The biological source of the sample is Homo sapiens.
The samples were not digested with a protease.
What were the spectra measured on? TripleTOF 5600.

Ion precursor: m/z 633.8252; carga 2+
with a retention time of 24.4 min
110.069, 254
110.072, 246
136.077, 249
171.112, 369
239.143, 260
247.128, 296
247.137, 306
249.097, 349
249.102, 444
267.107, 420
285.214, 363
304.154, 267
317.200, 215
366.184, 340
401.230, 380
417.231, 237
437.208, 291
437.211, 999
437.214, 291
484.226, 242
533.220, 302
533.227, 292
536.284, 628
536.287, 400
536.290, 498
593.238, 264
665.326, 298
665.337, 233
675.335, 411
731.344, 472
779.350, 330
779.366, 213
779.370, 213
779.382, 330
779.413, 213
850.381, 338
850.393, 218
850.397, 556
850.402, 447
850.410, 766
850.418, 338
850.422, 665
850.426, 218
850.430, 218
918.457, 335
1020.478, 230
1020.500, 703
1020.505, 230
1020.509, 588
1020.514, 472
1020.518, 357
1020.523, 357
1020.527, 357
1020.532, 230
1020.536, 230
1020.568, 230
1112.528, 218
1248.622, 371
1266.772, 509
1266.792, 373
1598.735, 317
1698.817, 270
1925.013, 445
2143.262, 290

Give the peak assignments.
[(536.284, "b_5"), (1020.509, "b_10"), (731.344, "y_7"), (850.402, "b_8"), (267.107, "b_2"), (249.097, "b_2-H2O"), (366.184, "b_3"), (665.326, "b_6"), (247.128, "y_2"), (437.214, "b_4"), (304.154, "y_3"), (110.072, "immonium H"), (417.231, "y_4"), (779.370, "b_7")]

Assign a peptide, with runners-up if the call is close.
[Acetyl]-SHVAVENALGLD (confident)